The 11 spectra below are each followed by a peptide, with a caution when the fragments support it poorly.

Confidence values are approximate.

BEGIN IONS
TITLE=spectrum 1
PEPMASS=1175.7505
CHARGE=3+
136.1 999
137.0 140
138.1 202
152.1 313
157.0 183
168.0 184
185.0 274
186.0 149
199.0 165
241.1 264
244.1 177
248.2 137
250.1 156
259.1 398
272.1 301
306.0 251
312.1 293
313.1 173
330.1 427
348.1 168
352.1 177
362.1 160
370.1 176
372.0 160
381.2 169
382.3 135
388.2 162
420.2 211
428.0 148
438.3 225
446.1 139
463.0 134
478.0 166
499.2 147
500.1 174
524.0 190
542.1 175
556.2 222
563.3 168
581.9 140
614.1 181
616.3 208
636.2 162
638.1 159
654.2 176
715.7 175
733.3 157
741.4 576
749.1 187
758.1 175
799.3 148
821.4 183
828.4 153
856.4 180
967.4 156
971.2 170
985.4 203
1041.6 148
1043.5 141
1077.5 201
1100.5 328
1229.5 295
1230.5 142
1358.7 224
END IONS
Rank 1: unassigned

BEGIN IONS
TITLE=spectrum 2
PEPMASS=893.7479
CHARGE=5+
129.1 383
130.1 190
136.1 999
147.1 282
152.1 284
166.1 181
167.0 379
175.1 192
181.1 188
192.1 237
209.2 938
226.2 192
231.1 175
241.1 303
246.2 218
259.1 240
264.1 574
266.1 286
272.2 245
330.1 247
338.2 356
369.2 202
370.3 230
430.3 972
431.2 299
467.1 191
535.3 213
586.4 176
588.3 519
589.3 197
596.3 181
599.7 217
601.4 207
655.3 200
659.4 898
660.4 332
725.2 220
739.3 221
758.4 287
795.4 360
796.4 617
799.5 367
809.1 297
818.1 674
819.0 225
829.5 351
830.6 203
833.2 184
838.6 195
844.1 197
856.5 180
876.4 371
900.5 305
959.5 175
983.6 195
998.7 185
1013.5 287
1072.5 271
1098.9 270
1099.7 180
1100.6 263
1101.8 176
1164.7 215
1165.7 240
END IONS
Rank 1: unidentified

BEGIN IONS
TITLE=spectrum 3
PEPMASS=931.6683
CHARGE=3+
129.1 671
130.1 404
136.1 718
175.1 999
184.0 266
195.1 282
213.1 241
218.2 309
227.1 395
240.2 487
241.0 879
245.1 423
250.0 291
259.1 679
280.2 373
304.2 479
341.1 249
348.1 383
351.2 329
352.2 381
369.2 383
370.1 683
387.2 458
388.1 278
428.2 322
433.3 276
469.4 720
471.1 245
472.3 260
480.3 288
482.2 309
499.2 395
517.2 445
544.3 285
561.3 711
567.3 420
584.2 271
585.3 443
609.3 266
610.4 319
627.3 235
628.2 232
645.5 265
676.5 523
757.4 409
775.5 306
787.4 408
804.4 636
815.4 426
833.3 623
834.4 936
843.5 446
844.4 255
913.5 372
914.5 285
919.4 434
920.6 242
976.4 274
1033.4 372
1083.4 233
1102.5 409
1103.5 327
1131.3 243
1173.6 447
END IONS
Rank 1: EKEEEEEEEDEDAS[+79.9663]GGDQDQEER selected as M+2
Match probability: 99%
Molecular formula: C103H156N29O60P
Interpreted peaks: 175.1 is y1, 240.2 is b2-H2O, 304.2 is y2, 369.2 is b3-H2O, 387.2 is b3, 433.3 is y3, 544.3 is y4-NH3, 561.3 is y4, 627.3 is b5-H2O or y11-H2O++, 645.5 is b5, 676.5 is y5, 804.4 is y6, 919.4 is y7, 976.4 is y8, 1033.4 is y9, 1102.5 is y10-H3PO4, 1103.5 is y10-H3PO4 isotope, 1131.3 is b20-H3PO4++

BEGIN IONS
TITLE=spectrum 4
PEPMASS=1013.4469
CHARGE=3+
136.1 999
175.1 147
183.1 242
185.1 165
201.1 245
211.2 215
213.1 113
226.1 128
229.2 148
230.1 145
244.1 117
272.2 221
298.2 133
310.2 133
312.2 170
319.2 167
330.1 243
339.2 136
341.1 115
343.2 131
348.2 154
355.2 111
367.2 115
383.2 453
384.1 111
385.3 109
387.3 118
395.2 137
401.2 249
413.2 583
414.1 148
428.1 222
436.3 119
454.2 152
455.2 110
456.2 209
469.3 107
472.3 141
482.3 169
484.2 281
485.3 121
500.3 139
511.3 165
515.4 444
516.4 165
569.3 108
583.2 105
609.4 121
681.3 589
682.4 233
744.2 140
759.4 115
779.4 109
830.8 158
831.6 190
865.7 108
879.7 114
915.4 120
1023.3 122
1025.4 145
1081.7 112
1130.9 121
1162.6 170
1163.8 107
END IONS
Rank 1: unknown

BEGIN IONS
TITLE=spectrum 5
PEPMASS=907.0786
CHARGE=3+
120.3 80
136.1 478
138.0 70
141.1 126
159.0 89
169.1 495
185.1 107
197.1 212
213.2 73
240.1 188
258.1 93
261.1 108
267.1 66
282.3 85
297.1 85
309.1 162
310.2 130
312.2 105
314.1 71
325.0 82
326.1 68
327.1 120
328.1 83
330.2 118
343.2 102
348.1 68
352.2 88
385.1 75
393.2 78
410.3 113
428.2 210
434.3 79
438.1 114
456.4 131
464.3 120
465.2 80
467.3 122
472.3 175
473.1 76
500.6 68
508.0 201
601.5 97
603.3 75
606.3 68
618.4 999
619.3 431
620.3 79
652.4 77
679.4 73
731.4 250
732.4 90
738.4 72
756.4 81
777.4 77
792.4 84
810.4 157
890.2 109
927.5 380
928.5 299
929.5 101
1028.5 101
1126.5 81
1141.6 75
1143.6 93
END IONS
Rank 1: unidentified

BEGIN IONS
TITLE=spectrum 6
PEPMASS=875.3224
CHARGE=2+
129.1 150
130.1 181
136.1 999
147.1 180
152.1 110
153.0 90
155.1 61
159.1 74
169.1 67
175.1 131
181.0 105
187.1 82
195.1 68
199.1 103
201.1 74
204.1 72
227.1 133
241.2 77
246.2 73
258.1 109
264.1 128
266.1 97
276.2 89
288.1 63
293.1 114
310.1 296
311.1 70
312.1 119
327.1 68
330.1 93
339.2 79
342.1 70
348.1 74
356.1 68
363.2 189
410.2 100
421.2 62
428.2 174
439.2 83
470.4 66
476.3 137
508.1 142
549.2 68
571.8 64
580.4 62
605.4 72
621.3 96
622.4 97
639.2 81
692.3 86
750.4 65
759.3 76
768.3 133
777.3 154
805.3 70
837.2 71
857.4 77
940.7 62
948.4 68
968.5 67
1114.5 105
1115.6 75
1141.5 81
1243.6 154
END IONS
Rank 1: no confident match

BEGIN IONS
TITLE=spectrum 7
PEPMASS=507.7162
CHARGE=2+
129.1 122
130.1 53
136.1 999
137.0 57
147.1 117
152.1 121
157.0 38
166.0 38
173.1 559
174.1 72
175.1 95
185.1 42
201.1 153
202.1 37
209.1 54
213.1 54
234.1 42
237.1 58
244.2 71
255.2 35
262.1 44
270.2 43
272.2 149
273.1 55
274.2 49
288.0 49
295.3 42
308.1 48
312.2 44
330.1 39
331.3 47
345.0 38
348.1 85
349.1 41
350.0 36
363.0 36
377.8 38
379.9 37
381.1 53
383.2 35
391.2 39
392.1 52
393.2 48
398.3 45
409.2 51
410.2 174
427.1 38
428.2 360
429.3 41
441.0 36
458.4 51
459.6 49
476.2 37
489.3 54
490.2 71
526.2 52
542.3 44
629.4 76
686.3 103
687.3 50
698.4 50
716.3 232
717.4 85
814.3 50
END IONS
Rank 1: SLSSNPS[+79.9663]SR
Match probability: 75%
Runners-up: SLSSNPSS[+79.9663]R - 25%
The doubt is over which residue is modified.
Interpreted peaks under the best match: 173.1 is a2, 175.1 is y1, 201.1 is b2, 244.2 is y2-H2O, 262.1 is y2, 270.2 is b3-H2O, 288.0 is b3, 331.3 is y3-H3PO4, 428.2 is y4-H3PO4, 489.3 is b5, 526.2 is y4, 542.3 is y5-H3PO4, 629.4 is y6-H3PO4, 716.3 is y7-H3PO4, 717.4 is y7-H3PO4 isotope, 814.3 is y7

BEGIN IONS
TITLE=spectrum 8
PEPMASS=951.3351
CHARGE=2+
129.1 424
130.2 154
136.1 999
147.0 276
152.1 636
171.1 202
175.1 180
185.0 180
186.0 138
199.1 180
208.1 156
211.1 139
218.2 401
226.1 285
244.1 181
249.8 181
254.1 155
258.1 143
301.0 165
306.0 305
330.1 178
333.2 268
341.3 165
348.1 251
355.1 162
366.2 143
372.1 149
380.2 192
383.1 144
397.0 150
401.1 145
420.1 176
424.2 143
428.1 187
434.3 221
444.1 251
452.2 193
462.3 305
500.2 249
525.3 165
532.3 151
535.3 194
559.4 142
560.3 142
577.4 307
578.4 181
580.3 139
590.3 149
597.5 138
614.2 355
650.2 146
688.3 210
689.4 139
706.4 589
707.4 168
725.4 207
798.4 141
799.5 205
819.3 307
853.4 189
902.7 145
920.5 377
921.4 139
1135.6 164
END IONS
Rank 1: ES[+79.9663]SDS[+79.9663]TNTTIEDEDAK
Match probability: 30%
Runners-up: ESS[+79.9663]DS[+79.9663]TNTTIEDEDAK - 25%; ES[+79.9663]SDST[+79.9663]NTTIEDEDAK - 15%; ESS[+79.9663]DST[+79.9663]NTTIEDEDAK - 15%
The doubt is over which residue is modified.
Interpreted peaks under the best match: 129.1 is y1-H2O, 147.0 is y1, 199.1 is b2-H3PO4, 218.2 is y2, 333.2 is y3, 366.2 is b3-H2O, 401.1 is b4-H3PO4, 444.1 is y4-H2O, 462.3 is y4, 577.4 is y5, 688.3 is y6-H2O, 706.4 is y6, 707.4 is y6 isotope, 819.3 is y7, 853.4 is a7, 920.5 is y8, 921.4 is y8 isotope, 1135.6 is y10

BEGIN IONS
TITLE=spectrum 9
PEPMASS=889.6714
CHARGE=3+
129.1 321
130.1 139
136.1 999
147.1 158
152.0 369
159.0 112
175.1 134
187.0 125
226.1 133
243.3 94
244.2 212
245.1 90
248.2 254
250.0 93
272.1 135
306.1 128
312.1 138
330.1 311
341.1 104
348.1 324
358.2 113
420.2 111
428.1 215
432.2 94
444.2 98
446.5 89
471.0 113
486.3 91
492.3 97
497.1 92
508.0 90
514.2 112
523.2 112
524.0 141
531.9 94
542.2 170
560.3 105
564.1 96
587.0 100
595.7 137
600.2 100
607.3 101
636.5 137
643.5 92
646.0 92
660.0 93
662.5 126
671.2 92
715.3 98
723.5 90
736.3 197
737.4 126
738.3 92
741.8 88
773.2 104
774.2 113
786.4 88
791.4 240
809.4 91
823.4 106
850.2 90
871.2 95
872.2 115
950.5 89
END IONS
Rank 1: none found

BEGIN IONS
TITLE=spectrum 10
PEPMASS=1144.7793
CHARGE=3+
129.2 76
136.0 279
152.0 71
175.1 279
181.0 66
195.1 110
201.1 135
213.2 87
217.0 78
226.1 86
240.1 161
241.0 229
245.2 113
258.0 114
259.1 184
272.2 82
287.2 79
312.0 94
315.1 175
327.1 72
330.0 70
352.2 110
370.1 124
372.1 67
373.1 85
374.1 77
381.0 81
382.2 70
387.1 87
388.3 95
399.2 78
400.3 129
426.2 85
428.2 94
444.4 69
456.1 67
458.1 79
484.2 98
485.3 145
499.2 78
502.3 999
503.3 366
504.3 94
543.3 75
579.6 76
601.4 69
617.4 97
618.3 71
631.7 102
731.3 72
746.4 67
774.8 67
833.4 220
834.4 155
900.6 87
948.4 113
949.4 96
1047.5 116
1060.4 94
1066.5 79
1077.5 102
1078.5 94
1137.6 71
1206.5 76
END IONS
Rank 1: no peptide assigned

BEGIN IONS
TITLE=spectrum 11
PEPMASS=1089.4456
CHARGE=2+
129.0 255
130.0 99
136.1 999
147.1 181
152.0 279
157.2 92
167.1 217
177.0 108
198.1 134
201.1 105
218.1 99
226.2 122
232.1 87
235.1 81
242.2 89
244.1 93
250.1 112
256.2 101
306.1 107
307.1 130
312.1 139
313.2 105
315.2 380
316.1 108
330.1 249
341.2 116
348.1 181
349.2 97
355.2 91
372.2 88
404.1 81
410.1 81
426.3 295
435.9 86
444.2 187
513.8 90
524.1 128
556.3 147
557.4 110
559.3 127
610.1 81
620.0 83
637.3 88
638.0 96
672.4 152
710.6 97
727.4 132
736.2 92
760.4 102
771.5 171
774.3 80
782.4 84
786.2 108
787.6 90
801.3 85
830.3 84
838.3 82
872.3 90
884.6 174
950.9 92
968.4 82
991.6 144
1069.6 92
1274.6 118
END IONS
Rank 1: GSAEGS[+79.9663]S[+79.9663]DEEGKLVIDEPAK
Match probability: 45%
Runners-up: GS[+79.9663]AEGSS[+79.9663]DEEGKLVIDEPAK - 35%; GS[+79.9663]AEGS[+79.9663]SDEEGKLVIDEPAK - 15%
The doubt is over which residue is modified.
Interpreted peaks under the best match: 129.0 is y1-H2O, 147.1 is y1, 198.1 is b3-H2O, 201.1 is y2-NH3, 218.1 is y2, 315.2 is y3, 444.2 is y4, 559.3 is y5, 672.4 is y6, 736.2 is b7, 771.5 is y7, 884.6 is y8, 1069.6 is y10

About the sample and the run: Organism: Mus musculus. Mass spectrometer: Orbitrap Fusion Lumos. Fragments were measured at unit resolution, so match them within 0.5 m/z.